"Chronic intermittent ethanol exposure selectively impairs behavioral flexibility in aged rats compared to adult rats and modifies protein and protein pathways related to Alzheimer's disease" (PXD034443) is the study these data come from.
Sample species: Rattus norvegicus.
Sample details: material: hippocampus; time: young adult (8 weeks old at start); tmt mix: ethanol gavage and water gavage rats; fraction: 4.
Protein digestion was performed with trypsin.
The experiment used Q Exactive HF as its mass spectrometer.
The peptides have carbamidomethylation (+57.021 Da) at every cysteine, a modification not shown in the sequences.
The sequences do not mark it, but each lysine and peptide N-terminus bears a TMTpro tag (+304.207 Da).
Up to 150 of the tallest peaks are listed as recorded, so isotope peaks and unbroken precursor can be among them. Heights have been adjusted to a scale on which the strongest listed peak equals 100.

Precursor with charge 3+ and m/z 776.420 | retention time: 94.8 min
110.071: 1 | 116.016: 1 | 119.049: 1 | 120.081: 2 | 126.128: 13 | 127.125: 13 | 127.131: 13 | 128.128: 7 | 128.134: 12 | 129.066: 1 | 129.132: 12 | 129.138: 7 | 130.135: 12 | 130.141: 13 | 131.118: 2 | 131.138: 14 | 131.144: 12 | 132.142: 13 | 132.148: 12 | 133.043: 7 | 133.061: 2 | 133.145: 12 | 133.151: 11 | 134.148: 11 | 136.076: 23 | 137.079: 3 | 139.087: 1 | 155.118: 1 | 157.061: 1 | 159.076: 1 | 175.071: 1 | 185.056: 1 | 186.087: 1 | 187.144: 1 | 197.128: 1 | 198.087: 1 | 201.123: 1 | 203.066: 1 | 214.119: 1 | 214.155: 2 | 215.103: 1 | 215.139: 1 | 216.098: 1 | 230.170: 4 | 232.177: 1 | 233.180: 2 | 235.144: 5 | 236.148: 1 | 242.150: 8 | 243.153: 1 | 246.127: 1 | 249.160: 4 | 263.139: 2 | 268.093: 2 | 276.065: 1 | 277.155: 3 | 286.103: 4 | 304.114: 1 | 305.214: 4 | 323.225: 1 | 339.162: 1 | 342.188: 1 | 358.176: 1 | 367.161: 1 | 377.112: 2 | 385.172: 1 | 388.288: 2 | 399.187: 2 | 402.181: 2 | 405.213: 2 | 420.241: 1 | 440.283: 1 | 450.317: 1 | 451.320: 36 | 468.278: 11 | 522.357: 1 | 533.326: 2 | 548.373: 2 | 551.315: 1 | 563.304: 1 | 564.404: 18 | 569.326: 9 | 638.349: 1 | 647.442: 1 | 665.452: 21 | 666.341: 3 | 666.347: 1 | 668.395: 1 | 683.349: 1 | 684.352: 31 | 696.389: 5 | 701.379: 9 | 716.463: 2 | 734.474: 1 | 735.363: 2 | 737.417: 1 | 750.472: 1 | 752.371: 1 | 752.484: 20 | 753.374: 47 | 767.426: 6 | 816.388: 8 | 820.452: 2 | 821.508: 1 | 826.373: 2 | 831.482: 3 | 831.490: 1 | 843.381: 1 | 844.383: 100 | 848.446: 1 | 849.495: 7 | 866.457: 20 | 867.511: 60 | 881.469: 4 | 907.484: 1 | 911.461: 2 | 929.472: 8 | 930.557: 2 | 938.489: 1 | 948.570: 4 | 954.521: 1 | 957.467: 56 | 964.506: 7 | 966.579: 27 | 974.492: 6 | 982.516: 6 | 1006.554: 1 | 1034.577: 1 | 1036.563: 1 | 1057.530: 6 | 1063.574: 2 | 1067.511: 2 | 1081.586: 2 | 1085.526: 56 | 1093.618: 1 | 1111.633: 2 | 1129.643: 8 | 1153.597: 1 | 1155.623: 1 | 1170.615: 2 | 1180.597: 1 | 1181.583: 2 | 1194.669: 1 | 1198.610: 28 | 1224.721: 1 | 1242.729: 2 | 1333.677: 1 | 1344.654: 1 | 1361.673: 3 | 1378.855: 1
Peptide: YTDCLQLYVN(+0.98)STLK [confident]
PTMs: deamidation on N10
Chemical formula: C92[13C]14H169N19[15N]4O32S
Calculated mass: 2326.2376 Da
Explained intensity: 81%
Bond coverage: 13 of 13
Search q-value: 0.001
From protein: Reticulon-1 (Rtn1, Q64548)
Taxon: Rattus norvegicus
Neutral mass: 2326.238 Da
Order not shown by the fragments: none
Ion assignments: reporter (126.128) | reporter (127.125) | reporter (127.131) | reporter (128.128) | reporter (128.134) | reporter (129.132) | reporter (129.138) | reporter (130.135) | reporter (130.141) | reporter (131.138) | reporter (131.144) | reporter (132.142) | reporter (132.148) | immonium C(cam) (133.043) | reporter (133.145) | reporter (133.151) | reporter (134.148) | immonium Y (136.076) | immonium Y isotope (137.079) | int. N(+0.98)S-CO (175.071) | int. N(+0.98)S-H2O (185.056) | int. TL-CO (187.144) | int. TL-H2O (197.128) | int. N(+0.98)S (203.066) | int. LQ-CO (214.155) | int. VN(+0.98) (215.103) | int. TL (215.139) | int. YV-CO (235.144) | int. YV-CO isotope (236.148) | int. LQ (242.150) | int. LQ isotope (243.153) | int. LY-CO (249.160) | int. YV (263.139) | int. DC (276.065) | int. LY (277.155) | int. N(+0.98)ST-H2O (286.103) | int. N(+0.98)ST (304.114) | cleaved tag (305.214) | int. TDC (377.112) | int. CLQ (402.181) | int. QLY (405.213) | a1 (440.283) | y1 (451.320) | b1 (468.278) | b2-H2O (551.315) | y2 (564.404) | b2 (569.326) | y3-H2O (647.442) | y3 (665.452) | b3-H2O (666.341) | b3 (684.352) | y4-H2O (734.474) | y4 (752.484) | a4 (816.388) | b4-H2O (826.373) | b4 (844.383) | y5-H2O (849.495) | y5 (867.511) | a5 (929.472) | y6-H2O (948.570) | b5 (957.467) | y6 (966.579) | a6 (1057.530) | b6-H2O (1067.511) | b6 (1085.526) | y7-H2O (1111.633) | y7 (1129.643) | a7 (1170.615) | b7-H2O (1180.597) | b7-NH3 (1181.583) | b7 (1198.610) | y8-H2O (1224.721) | y8 (1242.729) | a8 (1333.677) | b8-NH3 (1344.654) | b8 (1361.673)